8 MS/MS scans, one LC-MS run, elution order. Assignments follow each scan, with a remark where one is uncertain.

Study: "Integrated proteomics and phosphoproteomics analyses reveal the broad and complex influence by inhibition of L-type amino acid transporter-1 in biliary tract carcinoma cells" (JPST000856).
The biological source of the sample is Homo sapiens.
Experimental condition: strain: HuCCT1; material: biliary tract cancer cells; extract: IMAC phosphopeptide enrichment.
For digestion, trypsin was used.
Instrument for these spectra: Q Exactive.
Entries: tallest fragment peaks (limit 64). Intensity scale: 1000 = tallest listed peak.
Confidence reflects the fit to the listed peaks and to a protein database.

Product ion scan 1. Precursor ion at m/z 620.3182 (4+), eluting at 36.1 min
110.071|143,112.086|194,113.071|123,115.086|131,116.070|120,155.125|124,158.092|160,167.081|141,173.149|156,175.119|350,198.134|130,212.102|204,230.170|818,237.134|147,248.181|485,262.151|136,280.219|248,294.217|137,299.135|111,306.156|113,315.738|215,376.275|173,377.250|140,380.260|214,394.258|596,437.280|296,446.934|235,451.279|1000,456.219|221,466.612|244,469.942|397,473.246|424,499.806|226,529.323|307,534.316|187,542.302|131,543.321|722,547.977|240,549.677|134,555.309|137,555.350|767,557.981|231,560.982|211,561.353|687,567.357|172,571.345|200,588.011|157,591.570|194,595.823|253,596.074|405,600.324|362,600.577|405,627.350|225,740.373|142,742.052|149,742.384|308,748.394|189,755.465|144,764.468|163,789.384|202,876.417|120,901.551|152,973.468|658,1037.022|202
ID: [+229.1629]-K[+229.1629]AENPSPRS[+79.9663]PSSQTPNSR
Confidence: 65%
Other contenders: [+229.1629]-K[+229.1629]AENPS[+79.9663]PRSPSSQTPNSR (prob. 30%)
Identified fragments (first sequence):
110.071|143 (none),112.086|194 (R-17 immonium),113.071|123 (none),115.086|131 (none),116.070|120 (none),155.125|124 (none),158.092|160 (y1-17),167.081|141 (none),173.149|156 (none),175.119|350 (y1),198.134|130 (none),212.102|204 (none),230.170|818 (cleaved tag),237.134|147 (none),248.181|485 (none),262.151|136 (y2),280.219|248 (none),294.217|137 (b1^2),299.135|111 (int. NPS),306.156|113 (none),315.738|215 (none),376.275|173 (none),377.250|140 (none),380.260|214 (none),394.258|596 (b3^2),437.280|296 (none),446.934|235 (b8^3),451.279|1000 (b4^2),456.219|221 (y4-17),466.612|244 (none),469.942|397 (none),473.246|424 (y4),499.806|226 (b5^2),529.323|307 (none),534.316|187 (b6-18^2),542.302|131 (none),543.321|722 (b6^2),547.977|240 (none),549.677|134 (none),555.309|137 (none),555.350|767 (none),557.981|231 (none),560.982|211 (none),561.353|687 (none),567.357|172 (none),571.345|200 (none),588.011|157 (none),591.570|194 (none),595.823|253 (precursor-98^4),596.074|405 (precursor-98^4 M+1),600.324|362 (none),600.577|405 (none),627.350|225 (none),740.373|142 (y14-98^2),742.052|149 (none),742.384|308 (none),748.394|189 (none),755.465|144 (none),764.468|163 (none),789.384|202 (y7),876.417|120 (y8),901.551|152 (b4),973.468|658 (y9),1037.022|202 (none)

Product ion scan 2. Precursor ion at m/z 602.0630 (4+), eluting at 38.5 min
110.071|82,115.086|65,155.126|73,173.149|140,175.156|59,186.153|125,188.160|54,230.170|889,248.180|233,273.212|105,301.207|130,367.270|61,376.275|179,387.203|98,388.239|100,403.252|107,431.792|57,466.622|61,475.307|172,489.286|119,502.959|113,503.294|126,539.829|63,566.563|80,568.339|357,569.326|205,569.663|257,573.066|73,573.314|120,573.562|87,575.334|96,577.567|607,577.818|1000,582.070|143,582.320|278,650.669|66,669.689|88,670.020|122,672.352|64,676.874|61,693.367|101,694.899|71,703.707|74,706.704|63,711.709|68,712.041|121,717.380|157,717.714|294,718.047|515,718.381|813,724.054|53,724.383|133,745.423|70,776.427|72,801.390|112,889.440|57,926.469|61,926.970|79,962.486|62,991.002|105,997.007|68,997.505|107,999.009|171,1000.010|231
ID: [+229.1629]-ASTNS[+79.9663]ETNRGESEK[+229.1629]K[+229.1629]
Confidence: 80%
Other contenders: [+229.1629]-ASTNSET[+79.9663]NRGESEK[+229.1629]K[+229.1629] (prob. 15%); [+229.1629]-AST[+79.9663]NSETNRGESEK[+229.1629]K[+229.1629] (prob. 5%)
Identified fragments (first sequence):
110.071|82 (none),115.086|65 (none),155.126|73 (none),173.149|140 (none),175.156|59 (none),186.153|125 (none),188.160|54 (none),230.170|889 (cleaved tag),248.180|233 (none),273.212|105 (a1),301.207|130 (b1),367.270|61 (y2^2),376.275|179 (y1),387.203|98 (none),388.239|100 (b2),403.252|107 (none),431.792|57 (y3^2),466.622|61 (none),475.307|172 (y4^2),489.286|119 (b3),502.959|113 (y9^3),503.294|126 (y9^3 M+1),539.829|63 (y5^2),566.563|80 (none),568.339|357 (y6^2),569.326|205 (none),569.663|257 (none),573.066|73 (none),573.314|120 (none),573.562|87 (none),575.334|96 (none),577.567|607 (precursor-98^4),577.818|1000 (precursor-98^4 M+1),582.070|143 (none),582.320|278 (none),650.669|66 (none),669.689|88 (none),670.020|122 (none),672.352|64 (b5-98),676.874|61 (none),693.367|101 (none),694.899|71 (y8-17^2),703.707|74 (none),706.704|63 (none),711.709|68 (none),712.041|121 (none),717.380|157 (none),717.714|294 (none),718.047|515 (none),718.381|813 (none),724.054|53 (none),724.383|133 (none),745.423|70 (y9-17^2),776.427|72 (none),801.390|112 (b6-98),889.440|57 (none),926.469|61 (none),926.970|79 (none),962.486|62 (none),991.002|105 (none),997.007|68 (none),997.505|107 (none),999.009|171 (none),1000.010|231 (none)

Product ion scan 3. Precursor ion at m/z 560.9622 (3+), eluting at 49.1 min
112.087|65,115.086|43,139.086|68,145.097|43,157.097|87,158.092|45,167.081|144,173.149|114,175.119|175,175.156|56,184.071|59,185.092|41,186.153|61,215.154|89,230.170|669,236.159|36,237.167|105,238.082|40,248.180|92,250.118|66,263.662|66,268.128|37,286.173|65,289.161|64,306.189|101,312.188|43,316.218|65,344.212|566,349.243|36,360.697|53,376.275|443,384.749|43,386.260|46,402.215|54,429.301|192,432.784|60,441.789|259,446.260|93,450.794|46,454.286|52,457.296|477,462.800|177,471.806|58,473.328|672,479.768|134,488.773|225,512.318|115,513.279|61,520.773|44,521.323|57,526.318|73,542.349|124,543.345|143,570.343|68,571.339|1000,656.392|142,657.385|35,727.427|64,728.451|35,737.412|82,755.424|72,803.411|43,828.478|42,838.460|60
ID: [+229.1629]-NINPSTANS[+79.9663]PK[+229.1629]
Confidence: 99%
Identified fragments:
112.087|65 (none),115.086|43 (none),139.086|68 (none),145.097|43 (none),157.097|87 (int. PS-28),158.092|45 (none),167.081|144 (int. PS-18),173.149|114 (none),175.119|175 (none),175.156|56 (none),184.071|59 (none),185.092|41 (int. PS),186.153|61 (none),215.154|89 (none),230.170|669 (cleaved tag),236.159|36 (none),237.167|105 (y2^2),238.082|40 (none),248.180|92 (none),250.118|66 (none),263.662|66 (none),268.128|37 (none),286.173|65 (none),289.161|64 (none),306.189|101 (none),312.188|43 (none),316.218|65 (a1),344.212|566 (b1),349.243|36 (none),360.697|53 (none),376.275|443 (y1),384.749|43 (none),386.260|46 (none),402.215|54 (none),429.301|192 (a2),432.784|60 (none),441.789|259 (none),446.260|93 (none),450.794|46 (none),454.286|52 (none),457.296|477 (b2),462.800|177 (none),471.806|58 (none),473.328|672 (y2),479.768|134 (none),488.773|225 (none),512.318|115 (none),513.279|61 (none),520.773|44 (none),521.323|57 (none),526.318|73 (none),542.349|124 (y3-98),543.345|143 (a3),570.343|68 (none),571.339|1000 (b3),656.392|142 (y4-98),657.385|35 (none),727.427|64 (y5-98),728.451|35 (none),737.412|82 (b5-18),755.424|72 (b5),803.411|43 (none),828.478|42 (y6-98),838.460|60 (b6-18)

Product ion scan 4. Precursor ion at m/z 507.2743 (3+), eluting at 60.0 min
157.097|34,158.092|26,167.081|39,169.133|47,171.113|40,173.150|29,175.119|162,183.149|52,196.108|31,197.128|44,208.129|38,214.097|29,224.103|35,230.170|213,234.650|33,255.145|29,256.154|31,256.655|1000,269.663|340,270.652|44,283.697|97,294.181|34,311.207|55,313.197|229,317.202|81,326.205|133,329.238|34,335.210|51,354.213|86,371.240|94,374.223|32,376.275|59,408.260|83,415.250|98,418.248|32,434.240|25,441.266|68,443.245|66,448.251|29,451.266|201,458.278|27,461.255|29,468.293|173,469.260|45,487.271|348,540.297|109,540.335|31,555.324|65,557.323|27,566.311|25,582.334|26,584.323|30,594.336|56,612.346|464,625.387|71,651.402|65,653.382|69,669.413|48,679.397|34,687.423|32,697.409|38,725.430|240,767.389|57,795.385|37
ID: [+229.1629]-STS[+79.9663]PIIGSPPVR
Confidence: 98%
Identified fragments:
157.097|34 (none),158.092|26 (y1-17),167.081|39 (none),169.133|47 (none),171.113|40 (none),173.150|29 (none),175.119|162 (y1),183.149|52 (none),196.108|31 (none),197.128|44 (none),208.129|38 (none),214.097|29 (none),224.103|35 (none),230.170|213 (cleaved tag),234.650|33 (y4^2),255.145|29 (none),256.154|31 (none),256.655|1000 (none),269.663|340 (none),270.652|44 (none),283.697|97 (none),294.181|34 (int. PPV),311.207|55 (none),313.197|229 (none),317.202|81 (b1),326.205|133 (none),329.238|34 (none),335.210|51 (none),354.213|86 (y3-17),371.240|94 (y3),374.223|32 (none),376.275|59 (none),408.260|83 (none),415.250|98 (none),418.248|32 (b2),434.240|25 (none),441.266|68 (none),443.245|66 (none),448.251|29 (none),451.266|201 (y4-17),458.278|27 (none),461.255|29 (none),468.293|173 (y4),469.260|45 (none),487.271|348 (b3-98),540.297|109 (none),540.335|31 (none),555.324|65 (y5),557.323|27 (none),566.311|25 (none),582.334|26 (none),584.323|30 (b4-98),594.336|56 (y6-18),612.346|464 (y6),625.387|71 (none),651.402|65 (none),653.382|69 (none),669.413|48 (none),679.397|34 (none),687.423|32 (none),697.409|38 (b5-98),725.430|240 (y7),767.389|57 (a5),795.385|37 (b5)

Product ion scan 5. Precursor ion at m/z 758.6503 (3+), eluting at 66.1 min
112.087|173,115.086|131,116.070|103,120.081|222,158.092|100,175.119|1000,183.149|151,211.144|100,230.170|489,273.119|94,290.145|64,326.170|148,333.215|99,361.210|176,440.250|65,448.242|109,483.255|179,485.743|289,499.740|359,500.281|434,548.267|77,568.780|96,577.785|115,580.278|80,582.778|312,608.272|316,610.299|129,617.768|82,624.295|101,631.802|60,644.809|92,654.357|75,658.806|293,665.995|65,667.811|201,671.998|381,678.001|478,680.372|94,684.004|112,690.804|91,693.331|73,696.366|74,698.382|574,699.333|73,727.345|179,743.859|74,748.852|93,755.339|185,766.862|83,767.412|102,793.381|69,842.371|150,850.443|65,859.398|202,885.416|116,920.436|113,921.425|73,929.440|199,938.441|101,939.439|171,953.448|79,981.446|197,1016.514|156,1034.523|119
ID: [+229.1629]-MSC[+57.0215]FSRPS[+79.9663]M[+15.9949]S[+79.9663]PTPLDR
Confidence: 98%
Identified fragments:
112.087|173 (R-17 immonium),115.086|131 (none),116.070|103 (none),120.081|222 (F immonium),158.092|100 (y1-17),175.119|1000 (y1),183.149|151 (int. PL-28),211.144|100 (int. PL),230.170|489 (cleaved tag),273.119|94 (y2-17),290.145|64 (y2),326.170|148 (int. PLD),333.215|99 (a1),361.210|176 (b1),440.250|65 (none),448.242|109 (b2),483.255|179 (y4-17),485.743|289 (none),499.740|359 (b6^2),500.281|434 (y4),548.267|77 (b7^2),568.780|96 (none),577.785|115 (none),580.278|80 (a3),582.778|312 (b8-98^2),608.272|316 (b3),610.299|129 (none),617.768|82 (none),624.295|101 (none),631.802|60 (none),644.809|92 (none),654.357|75 (none),658.806|293 (none),665.995|65 (none),667.811|201 (none),671.998|381 (none),678.001|478 (none),680.372|94 (y6-18),684.004|112 (none),690.804|91 (none),693.331|73 (none),696.366|74 (none),698.382|574 (y6),699.333|73 (none),727.345|179 (a4),743.859|74 (none),748.852|93 (none),755.339|185 (b4),766.862|83 (none),767.412|102 (none),793.381|69 (none),842.371|150 (b5),850.443|65 (none),859.398|202 (none),885.416|116 (none),920.436|113 (none),921.425|73 (none),929.440|199 (none),938.441|101 (none),939.439|171 (none),953.448|79 (none),981.446|197 (b6-17),1016.514|156 (none),1034.523|119 (none)

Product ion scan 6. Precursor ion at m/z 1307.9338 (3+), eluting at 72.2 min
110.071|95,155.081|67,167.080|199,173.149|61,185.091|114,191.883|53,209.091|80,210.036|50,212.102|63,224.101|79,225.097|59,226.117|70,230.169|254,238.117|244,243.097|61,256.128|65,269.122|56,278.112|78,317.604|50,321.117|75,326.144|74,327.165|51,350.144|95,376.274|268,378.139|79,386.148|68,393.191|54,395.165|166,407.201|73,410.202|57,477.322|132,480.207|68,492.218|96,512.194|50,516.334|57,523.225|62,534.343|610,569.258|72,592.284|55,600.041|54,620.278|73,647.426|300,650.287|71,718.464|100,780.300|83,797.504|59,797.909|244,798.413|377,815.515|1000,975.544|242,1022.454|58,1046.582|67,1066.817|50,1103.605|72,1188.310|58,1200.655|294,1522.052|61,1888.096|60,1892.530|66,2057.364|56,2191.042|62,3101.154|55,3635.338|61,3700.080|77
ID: [+42.0106]-AEPSAATQSHSISSSSFGAEPSAPGGGGS[+79.9663]PGAC[+57.0215]PALGTK[+229.1629]
Confidence: 85%
Identified fragments:
110.071|95 (H immonium),155.081|67 (int. PG),167.080|199 (int. PS-18),173.149|61 (none),185.091|114 (int. PS),191.883|53 (none),209.091|80 (none),210.036|50 (none),212.102|63 (int. PGG),224.101|79 (none),225.097|59 (int. SH),226.117|70 (int. APG),230.169|254 (cleaved tag),238.117|244 (int. PSA-18),243.097|61 (b2),256.128|65 (int. PSA),269.122|56 (int. PGGG),278.112|78 (none),317.604|50 (none),321.117|75 (none),326.144|74 (int. PGGGG),327.165|51 (int. PSAA),350.144|95 (none),376.274|268 (y1),378.139|79 (none),386.148|68 (int. PGAC[+57.0215]),393.191|54 (none),395.165|166 (none),407.201|73 (none),410.202|57 (int. PSAPG),477.322|132 (y2),480.207|68 (b5-18),492.218|96 (none),512.194|50 (none),516.334|57 (y3-18),523.225|62 (none),534.343|610 (y3),569.258|72 (b6),592.284|55 (none),600.041|54 (none),620.278|73 (none),647.426|300 (y4),650.287|71 (none),718.464|100 (y5),780.300|83 (none),797.504|59 (y6-18),797.909|244 (y16-98^2),798.413|377 (y16-98^2 M+1),815.515|1000 (y6),975.544|242 (y7),1022.454|58 (b10),1046.582|67 (y8),1066.817|50 (none),1103.605|72 (y9),1188.310|58 (none),1200.655|294 (y10),1522.052|61 (none),1888.096|60 (none),1892.530|66 (none),2057.364|56 (none),2191.042|62 (none),3101.154|55 (none),3635.338|61 (none),3700.080|77 (none)

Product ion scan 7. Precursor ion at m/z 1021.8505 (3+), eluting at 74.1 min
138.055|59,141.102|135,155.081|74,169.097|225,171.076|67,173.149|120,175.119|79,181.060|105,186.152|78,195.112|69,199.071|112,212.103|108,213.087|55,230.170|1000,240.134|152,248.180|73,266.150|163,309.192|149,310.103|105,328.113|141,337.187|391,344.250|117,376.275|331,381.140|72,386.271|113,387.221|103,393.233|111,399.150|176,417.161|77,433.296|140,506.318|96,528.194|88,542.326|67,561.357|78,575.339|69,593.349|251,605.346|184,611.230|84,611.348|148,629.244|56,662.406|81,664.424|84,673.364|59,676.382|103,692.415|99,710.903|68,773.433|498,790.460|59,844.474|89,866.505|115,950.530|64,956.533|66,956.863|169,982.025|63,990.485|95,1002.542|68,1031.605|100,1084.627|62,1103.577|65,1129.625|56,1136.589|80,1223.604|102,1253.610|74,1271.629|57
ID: [+229.1629]-RSS[+79.9663]S[+79.9663]PAELDLK[+229.1629]DDLQQTQGK[+229.1629]
Confidence: 50%
Other contenders: [+229.1629]-RS[+79.9663]SS[+79.9663]PAELDLK[+229.1629]DDLQQTQGK[+229.1629] (prob. 35%)
Identified fragments (first sequence):
138.055|59 (none),141.102|135 (none),155.081|74 (none),169.097|225 (none),171.076|67 (none),173.149|120 (none),175.119|79 (none),181.060|105 (none),186.152|78 (none),195.112|69 (none),199.071|112 (none),212.103|108 (none),213.087|55 (none),230.170|1000 (cleaved tag),240.134|152 (none),248.180|73 (none),266.150|163 (none),309.192|149 (none),310.103|105 (none),328.113|141 (none),337.187|391 (none),344.250|117 (none),376.275|331 (y1),381.140|72 (none),386.271|113 (b1),387.221|103 (y5-17^2),393.233|111 (none),399.150|176 (none),417.161|77 (none),433.296|140 (y2),506.318|96 (none),528.194|88 (none),542.326|67 (b3-98),561.357|78 (y3),575.339|69 (none),593.349|251 (none),605.346|184 (none),611.230|84 (none),611.348|148 (none),629.244|56 (none),662.406|81 (y4),664.424|84 (none),673.364|59 (none),676.382|103 (none),692.415|99 (none),710.903|68 (none),773.433|498 (y5-17),790.460|59 (y5),844.474|89 (none),866.505|115 (y11^2),950.530|64 (none),956.533|66 (none),956.863|169 (none),982.025|63 (none),990.485|95 (none),1002.542|68 (none),1031.605|100 (y7),1084.627|62 (none),1103.577|65 (none),1129.625|56 (none),1136.589|80 (none),1223.604|102 (none),1253.610|74 (none),1271.629|57 (none)

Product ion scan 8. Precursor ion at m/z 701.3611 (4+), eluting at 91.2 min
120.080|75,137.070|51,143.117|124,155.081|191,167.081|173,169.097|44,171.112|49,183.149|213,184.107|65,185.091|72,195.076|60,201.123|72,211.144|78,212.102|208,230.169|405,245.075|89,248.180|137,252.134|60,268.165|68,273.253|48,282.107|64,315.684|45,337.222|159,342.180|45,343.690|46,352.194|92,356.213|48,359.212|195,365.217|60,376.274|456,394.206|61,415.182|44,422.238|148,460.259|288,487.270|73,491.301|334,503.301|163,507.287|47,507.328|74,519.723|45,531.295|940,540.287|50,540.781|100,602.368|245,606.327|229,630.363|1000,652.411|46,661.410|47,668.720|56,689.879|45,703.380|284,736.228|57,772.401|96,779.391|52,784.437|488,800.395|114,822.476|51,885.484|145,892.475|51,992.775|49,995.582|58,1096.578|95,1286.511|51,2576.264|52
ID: [+229.1629]-ETAVPGPLGIEDISPNLS[+79.9663]PDDK[+229.1629]
Confidence: 98%
Identified fragments:
120.080|75 (none),137.070|51 (none),143.117|124 (int. AV-28),155.081|191 (int. PG),167.081|173 (int. SP-18),169.097|44 (none),171.112|49 (int. AV),183.149|213 (int. PL-28),184.107|65 (int. PN-28),185.091|72 (int. SP),195.076|60 (none),201.123|72 (int. IS),211.144|78 (int. PL),212.102|208 (int. PN),230.169|405 (cleaved tag),245.075|89 (int. ED),248.180|137 (none),252.134|60 (int. PGP),268.165|68 (int. AVP),273.253|48 (none),282.107|64 (none),315.684|45 (none),337.222|159 (none),342.180|45 (none),343.690|46 (none),352.194|92 (y4^2),356.213|48 (none),359.212|195 (b1),365.217|60 (int. PGPL),376.274|456 (y1),394.206|61 (none),415.182|44 (int. GIED),422.238|148 (int. PGPLG),460.259|288 (b2),487.270|73 (none),491.301|334 (y2),503.301|163 (a3),507.287|47 (none),507.328|74 (none),519.723|45 (none),531.295|940 (b3),540.287|50 (none),540.781|100 (none),602.368|245 (a4),606.327|229 (y3),630.363|1000 (b4),652.411|46 (none),661.410|47 (none),668.720|56 (none),689.879|45 (none),703.380|284 (y4),736.228|57 (none),772.401|96 (y5-98),779.391|52 (none),784.437|488 (b6),800.395|114 (none),822.476|51 (none),885.484|145 (y6-98),892.475|51 (none),992.775|49 (none),995.582|58 (none),1096.578|95 (y8-98),1286.511|51 (none),2576.264|52 (none)